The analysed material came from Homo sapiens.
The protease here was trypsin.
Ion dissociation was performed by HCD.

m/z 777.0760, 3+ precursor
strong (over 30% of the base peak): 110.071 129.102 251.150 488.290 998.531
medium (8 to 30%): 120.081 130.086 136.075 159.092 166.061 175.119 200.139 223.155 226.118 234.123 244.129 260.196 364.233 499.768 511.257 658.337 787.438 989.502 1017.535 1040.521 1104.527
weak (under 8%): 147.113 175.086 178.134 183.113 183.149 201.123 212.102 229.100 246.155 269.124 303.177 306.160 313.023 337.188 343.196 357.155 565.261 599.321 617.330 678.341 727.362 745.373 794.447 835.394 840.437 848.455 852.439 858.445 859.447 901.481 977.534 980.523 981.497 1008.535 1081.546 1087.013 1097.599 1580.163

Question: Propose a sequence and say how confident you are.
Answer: LHLM[Oxidation]FSLMDKVPNGIEPMLK (prob. 99%)

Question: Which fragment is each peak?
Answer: {"110.071": "H immonium", "120.081": "F immonium", "129.102": "y1-H2O", "130.086": "y1-NH3", "147.113": "y1", "183.113": "int SL-H2O", "201.123": "int SL", "212.102": "int PN", "223.155": "a2", "229.100": "int PM", "244.129": "int DK", "251.150": "b2", "260.196": "y2", "269.124": "int PNG", "343.196": "int DKV", "364.233": "b3", "488.290": "y4", "499.768": "y9++", "599.321": "y5-H2O", "617.330": "y5", "658.337": "b5", "727.362": "b6-H2O", "745.373": "b6", "787.438": "y7", "840.437": "b7-H2O", "858.445": "b7", "859.447": "b7 13C", "901.481": "y8", "980.523": "y9-H2O", "981.497": "y9-NH3", "989.502": "b8", "998.531": "y9", "1040.521": "b9-CH4SO", "1097.599": "y10", "1104.527": "b9"}

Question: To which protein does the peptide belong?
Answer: Cullin-5 (CUL5, Q93034), residues 293 to 312.

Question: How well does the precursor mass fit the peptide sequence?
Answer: From the calculated m/z, 777.0754, an error of +0.8 ppm follows.

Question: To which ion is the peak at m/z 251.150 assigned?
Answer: m/z 251.150 corresponds to b2, i.e. the first 2 residues (LH), charge 1+.